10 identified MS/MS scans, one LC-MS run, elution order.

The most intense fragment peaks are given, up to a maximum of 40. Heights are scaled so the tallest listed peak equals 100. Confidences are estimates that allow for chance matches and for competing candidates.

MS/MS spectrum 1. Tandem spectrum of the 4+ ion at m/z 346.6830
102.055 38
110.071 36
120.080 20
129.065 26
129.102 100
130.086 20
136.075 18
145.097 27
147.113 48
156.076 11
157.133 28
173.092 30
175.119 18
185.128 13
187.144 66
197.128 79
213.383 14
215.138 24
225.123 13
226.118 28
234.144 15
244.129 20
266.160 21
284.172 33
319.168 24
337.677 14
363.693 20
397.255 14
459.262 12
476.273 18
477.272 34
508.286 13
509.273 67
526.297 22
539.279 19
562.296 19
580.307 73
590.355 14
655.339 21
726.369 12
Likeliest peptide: EIDKATAEEIHK
Conf.: 0.99
Formula: C59H98N16O22; Calculated mass: 1382.7042 Da
Assigned peaks: {"a1+": 102.055, "imm. H": 110.071, "y1-H2O+": 129.102, "y1-NH3+": 130.086, "y1+": 147.113, "a2+": 215.138, "b2-H2O+": 225.123, "ATA-H2O internal": 226.118, "ATA internal": 244.129, "y2-H2O+": 266.160, "y2+": 284.172, "y5-H2O++": 319.168, "y6++": 363.693, "y3+": 397.255, "y4-H2O+": 508.286, "y4-NH3+": 509.273, "y4+": 526.297, "b5-H2O+": 539.279, "y5+": 655.339, "y6+": 726.369}

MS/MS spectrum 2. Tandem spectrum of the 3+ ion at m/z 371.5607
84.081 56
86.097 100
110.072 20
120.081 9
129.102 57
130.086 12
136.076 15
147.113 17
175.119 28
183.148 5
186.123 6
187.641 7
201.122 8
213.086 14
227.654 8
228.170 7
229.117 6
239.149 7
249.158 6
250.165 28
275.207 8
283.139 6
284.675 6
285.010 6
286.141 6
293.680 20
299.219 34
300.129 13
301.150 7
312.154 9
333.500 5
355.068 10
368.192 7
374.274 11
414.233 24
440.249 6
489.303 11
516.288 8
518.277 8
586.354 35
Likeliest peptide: GKDLLPDVKK
Conf.: 0.99
Formula: C50H89N13O15; Calculated mass: 1111.6601 Da
Assigned peaks: {"imm. K-NH3": 84.081, "imm. L/I": 86.097, "y1-H2O+": 129.102, "y1-NH3+": 130.086, "y1+": 147.113, "b2+": 186.123, "y3++": 187.641, "DL-CO internal": 201.122, "PD internal": 213.086, "VK internal": 228.170, "DL internal": 229.117, "y2+": 275.207, "b3-H2O+": 283.139, "y5-H2O++": 284.675, "y5++": 293.680, "b3+": 301.150, "PDV internal": 312.154, "y3+": 374.274, "b4+": 414.233, "PDVK internal": 440.249, "y4+": 489.303, "y5+": 586.354}

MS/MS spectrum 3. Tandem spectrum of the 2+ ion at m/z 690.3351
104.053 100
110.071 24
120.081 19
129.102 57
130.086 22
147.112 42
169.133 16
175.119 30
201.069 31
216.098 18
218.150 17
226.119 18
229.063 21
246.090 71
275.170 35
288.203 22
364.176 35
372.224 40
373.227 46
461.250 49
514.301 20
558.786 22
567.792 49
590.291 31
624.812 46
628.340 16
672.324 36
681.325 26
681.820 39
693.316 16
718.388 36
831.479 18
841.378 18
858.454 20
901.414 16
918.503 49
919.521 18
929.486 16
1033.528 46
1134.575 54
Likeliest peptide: MNTDSLKEWGAK
Conf.: 0.99
Formula: C59H94N16O20S; Calculated mass: 1378.6551 Da
Assigned peaks: {"imm. M": 104.053, "y1-H2O+": 129.102, "y1-NH3+": 130.086, "y1+": 147.112, "NT internal": 216.098, "y2+": 218.150, "b2-NH3+": 229.063, "b2+": 246.090, "y3+": 275.170, "y4+": 461.250, "y10-H2O++": 558.786, "y10++": 567.792, "y5+": 590.291, "y11++": 624.812, "prec-H2O++": 681.325, "prec-NH3++": 681.820, "y6+": 718.388, "b8-H2O+": 901.414, "y8+": 918.503, "y9+": 1033.528, "y10+": 1134.575}

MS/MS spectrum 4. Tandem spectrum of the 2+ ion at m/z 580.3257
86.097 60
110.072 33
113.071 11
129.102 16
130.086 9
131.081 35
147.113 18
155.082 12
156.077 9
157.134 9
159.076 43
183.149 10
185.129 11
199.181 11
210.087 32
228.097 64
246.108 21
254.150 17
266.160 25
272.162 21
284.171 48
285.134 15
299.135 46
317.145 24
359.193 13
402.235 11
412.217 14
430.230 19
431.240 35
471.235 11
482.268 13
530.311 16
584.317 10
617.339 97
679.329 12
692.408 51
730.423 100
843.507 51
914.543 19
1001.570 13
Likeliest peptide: ASSALISVFHK
Conf.: 0.99
Formula: C53H86N14O15; Calculated mass: 1158.6397 Da
Assigned peaks: {"imm. L/I": 86.097, "imm. H": 110.072, "y1-H2O+": 129.102, "y1-NH3+": 130.086, "a2+": 131.081, "y1+": 147.113, "AL-CO internal": 157.134, "b2+": 159.076, "AL internal": 185.129, "b3-H2O+": 228.097, "b3+": 246.108, "SAL-H2O internal": 254.150, "y2-H2O+": 266.160, "SAL internal": 272.162, "y2+": 284.171, "FH internal": 285.134, "b4-H2O+": 299.135, "b4+": 317.145, "SSAL internal": 359.193, "a5+": 402.235, "b5-H2O+": 412.217, "b5+": 430.230, "y3+": 431.240, "SVFH internal": 471.235, "y4+": 530.311, "y5+": 617.339, "y6+": 730.423, "y7+": 843.507, "y8+": 914.543, "y9+": 1001.570}

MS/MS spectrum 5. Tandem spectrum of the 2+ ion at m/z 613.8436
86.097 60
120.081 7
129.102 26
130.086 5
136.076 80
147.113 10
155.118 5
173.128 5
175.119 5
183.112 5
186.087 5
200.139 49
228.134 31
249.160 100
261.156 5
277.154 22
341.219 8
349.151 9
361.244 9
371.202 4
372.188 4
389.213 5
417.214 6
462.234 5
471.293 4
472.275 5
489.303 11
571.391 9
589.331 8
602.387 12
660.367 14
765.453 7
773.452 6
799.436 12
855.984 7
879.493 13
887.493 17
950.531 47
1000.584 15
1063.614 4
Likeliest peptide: YIANYIQTLK
Conf.: 0.99
Formula: C58H91N13O16; Calculated mass: 1225.6707 Da
Assigned peaks: {"imm. L/I": 86.097, "y1-H2O+": 129.102, "y1-NH3+": 130.086, "imm. Y": 136.076, "y1+": 147.113, "AN internal": 186.087, "a2+": 249.160, "b2+": 277.154, "ANY internal": 349.151, "y3+": 361.244, "b4+": 462.234, "y4-H2O+": 471.293, "y4-NH3+": 472.275, "y4+": 489.303, "y5+": 602.387, "y6+": 765.453, "y7+": 879.493, "y8+": 950.531, "y9+": 1063.614}

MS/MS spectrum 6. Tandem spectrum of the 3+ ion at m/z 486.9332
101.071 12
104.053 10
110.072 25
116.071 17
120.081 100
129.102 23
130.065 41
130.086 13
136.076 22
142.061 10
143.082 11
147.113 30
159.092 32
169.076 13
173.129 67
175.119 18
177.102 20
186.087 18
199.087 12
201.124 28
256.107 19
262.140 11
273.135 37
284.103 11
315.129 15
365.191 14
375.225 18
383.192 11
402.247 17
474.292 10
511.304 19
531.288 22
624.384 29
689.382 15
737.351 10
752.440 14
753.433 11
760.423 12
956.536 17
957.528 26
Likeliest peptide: ANELVTAANTVLDK
Conf.: 0.99
Formula: C62H107N17O23; Calculated mass: 1457.7726 Da
Assigned peaks: {"y1-H2O+": 129.102, "y1-NH3+": 130.086, "y1+": 147.113, "b2+": 186.087, "y2+": 262.140, "b3+": 315.129, "y3+": 375.225, "y4+": 474.292, "y6+": 689.382, "y7+": 760.423}

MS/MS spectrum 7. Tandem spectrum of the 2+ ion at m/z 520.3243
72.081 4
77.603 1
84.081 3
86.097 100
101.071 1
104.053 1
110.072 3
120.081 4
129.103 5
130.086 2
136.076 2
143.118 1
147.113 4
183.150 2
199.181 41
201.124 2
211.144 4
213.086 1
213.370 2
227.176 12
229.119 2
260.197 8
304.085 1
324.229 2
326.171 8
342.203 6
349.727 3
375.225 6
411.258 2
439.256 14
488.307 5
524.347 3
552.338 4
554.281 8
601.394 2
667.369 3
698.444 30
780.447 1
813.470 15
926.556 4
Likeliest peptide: ILDPLIDIK
Conf.: 0.99
Formula: C49H86N10O14; Calculated mass: 1038.6325 Da
Assigned peaks: {"imm. K-NH3": 84.081, "imm. L/I": 86.097, "y1-H2O+": 129.103, "y1-NH3+": 130.086, "y1+": 147.113, "PL-CO internal": 183.150, "a2+": 199.181, "LD-CO internal": 201.124, "PL internal": 211.144, "DP internal": 213.086, "b2+": 227.176, "LD internal": 229.119, "y2+": 260.197, "PLI internal": 324.229, "LDP internal": 326.171, "b3+": 342.203, "y6++": 349.727, "y3+": 375.225, "a4+": 411.258, "b4+": 439.256, "y4+": 488.307, "a5+": 524.347, "b5+": 552.338, "y5+": 601.394, "y6+": 698.444, "b7+": 780.447, "y7+": 813.470, "y8+": 926.556}

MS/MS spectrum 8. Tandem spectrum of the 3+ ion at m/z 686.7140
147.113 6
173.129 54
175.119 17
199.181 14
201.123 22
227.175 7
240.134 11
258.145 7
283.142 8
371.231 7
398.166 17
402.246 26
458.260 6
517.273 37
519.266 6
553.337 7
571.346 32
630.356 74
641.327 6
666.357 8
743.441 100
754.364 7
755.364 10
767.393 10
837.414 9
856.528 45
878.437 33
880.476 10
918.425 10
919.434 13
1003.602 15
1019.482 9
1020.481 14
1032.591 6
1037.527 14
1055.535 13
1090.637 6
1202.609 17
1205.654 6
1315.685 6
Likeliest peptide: SIEKIPGQDSFIILDNIR
Conf.: 0.99
Formula: C92H152N24O29; Calculated mass: 2057.1157 Da
Assigned peaks: {"a2+": 173.129, "y1+": 175.119, "II-CO internal": 199.181, "b2+": 201.123, "II internal": 227.175, "EK-H2O internal": 240.134, "EK internal": 258.145, "PGQ internal": 283.142, "IEK internal": 371.231, "PGQD internal": 398.166, "y3+": 402.246, "b4+": 458.260, "y4+": 517.273, "b10-H2O++": 519.266, "b5-H2O+": 553.337, "b5+": 571.346, "y5+": 630.356, "y6+": 743.441, "y7+": 856.528, "y8+": 1003.602, "b10-H2O+": 1037.527, "b10+": 1055.535, "b11+": 1202.609, "y10+": 1205.654, "b12+": 1315.685}

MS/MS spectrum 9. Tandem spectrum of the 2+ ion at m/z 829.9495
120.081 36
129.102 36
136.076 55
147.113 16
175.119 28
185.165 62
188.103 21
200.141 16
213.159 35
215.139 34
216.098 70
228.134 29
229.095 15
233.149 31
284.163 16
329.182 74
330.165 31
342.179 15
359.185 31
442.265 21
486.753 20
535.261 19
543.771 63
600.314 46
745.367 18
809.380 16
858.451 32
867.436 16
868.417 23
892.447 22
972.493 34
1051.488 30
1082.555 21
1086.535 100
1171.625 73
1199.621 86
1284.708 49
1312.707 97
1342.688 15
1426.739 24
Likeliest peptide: AMRPSTTLNNILNTL
Conf.: 0.99
Formula: C70H123N21O23S; Calculated mass: 1657.8821 Da
Assigned peaks: {"NT-CO internal": 188.103, "LN-CO internal": 200.141, "y2-H2O+": 215.139, "NT internal": 216.098, "LN internal": 228.134, "NN internal": 229.095, "y2+": 233.149, "y3-H2O+": 329.182, "y3-NH3+": 330.165, "LNN internal": 342.179, "b3+": 359.185, "y4-H2O+": 442.265, "b9++": 486.753, "b10-NH3++": 535.261, "b10++": 543.771, "b11++": 600.314, "b7+": 745.367, "b8+": 858.451, "b9+": 972.493, "b10+": 1086.535, "a11+": 1171.625, "b11+": 1199.621, "a12+": 1284.708, "b12+": 1312.707, "b13+": 1426.739}

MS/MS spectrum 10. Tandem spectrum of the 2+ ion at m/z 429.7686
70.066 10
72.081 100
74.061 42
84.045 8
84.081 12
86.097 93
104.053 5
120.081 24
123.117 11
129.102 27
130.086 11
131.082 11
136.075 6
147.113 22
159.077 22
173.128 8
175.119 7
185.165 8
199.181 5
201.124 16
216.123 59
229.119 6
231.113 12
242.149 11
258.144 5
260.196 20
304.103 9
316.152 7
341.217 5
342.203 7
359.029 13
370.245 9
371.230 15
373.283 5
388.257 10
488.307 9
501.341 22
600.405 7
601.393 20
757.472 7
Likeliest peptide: TGVLDLLK
Conf.: 0.99
Formula: C39H71N9O12; Calculated mass: 857.5222 Da
Assigned peaks: {"imm. V": 72.081, "a1+": 74.061, "imm. K-NH3": 84.081, "imm. L/I": 86.097, "y1-H2O+": 129.102, "y1-NH3+": 130.086, "a2+": 131.082, "y1+": 147.113, "b2+": 159.077, "LD-CO internal": 201.124, "LD internal": 229.119, "b3+": 258.144, "y2+": 260.196, "LDL internal": 342.203, "y7-H2O++": 370.245, "b4+": 371.230, "y3+": 373.283, "y4+": 488.307, "y5+": 601.393, "y7+": 757.472}

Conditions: The analysed material came from Maribacter sp. MAR_2009_72. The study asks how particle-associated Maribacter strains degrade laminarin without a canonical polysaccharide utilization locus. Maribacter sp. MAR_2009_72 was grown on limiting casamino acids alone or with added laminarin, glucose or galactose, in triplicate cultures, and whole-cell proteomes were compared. Conditions of this sample: strain: MAR_2009_72 (DSM 29384); material: cells; medium: HaHa_100V with 0.3 g/L casamino acids; treatment: galactose; dose: 2 g/L; time: harvest at OD600 0.25. Proteolysis was carried out with trypsin. Data were collected with HCD fragmentation on Q Exactive HF.